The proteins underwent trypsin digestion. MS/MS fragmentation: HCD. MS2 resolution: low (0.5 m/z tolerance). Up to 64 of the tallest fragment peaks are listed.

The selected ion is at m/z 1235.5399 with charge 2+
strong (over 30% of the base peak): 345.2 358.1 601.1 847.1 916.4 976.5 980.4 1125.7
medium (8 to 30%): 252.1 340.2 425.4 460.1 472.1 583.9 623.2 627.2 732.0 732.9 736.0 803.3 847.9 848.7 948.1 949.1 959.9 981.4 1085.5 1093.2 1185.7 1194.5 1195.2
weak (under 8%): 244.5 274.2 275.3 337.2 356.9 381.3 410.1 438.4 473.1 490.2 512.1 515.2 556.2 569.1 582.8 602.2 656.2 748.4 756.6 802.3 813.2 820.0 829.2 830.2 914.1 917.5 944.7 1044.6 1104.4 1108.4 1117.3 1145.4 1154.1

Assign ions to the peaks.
{"274.2": "y2 +VR", "345.2": "y3 +A", "460.1": "y4 +D", "623.2": "y5 +Y", "980.4": "y8 +PM(ox)L", "1108.4": "y9 +Q", "1125.7": "y19^2", "1154.1": "y20^2 +G", "358.1": "b3 +YGH", "472.1": "b4 +N", "601.1": "b5 +E", "732.0": "b6 +M", "847.1": "b7 +D", "976.5": "b8 +E", "803.3": "y14-H2O^2", "340.2": "b3-H2O", "583.9": "b5-NH3", "829.2": "b7-H2O", "830.2": "b7-NH3", "948.1": "a8", "473.1": "b4+i", "602.2": "b5+i", "732.9": "b6+i", "847.9": "b7+i", "981.4": "y8+i"}

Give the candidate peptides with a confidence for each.
1. YGHNEMDEPSTTQPM(ox)LYDAVR (0.99)

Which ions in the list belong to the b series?
b3, b4, b5, b6, b7 and b8.

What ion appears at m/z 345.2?
Ion: y3. m/z: 345.2. Corresponds to the last 3 residues (AVR), charge 1+.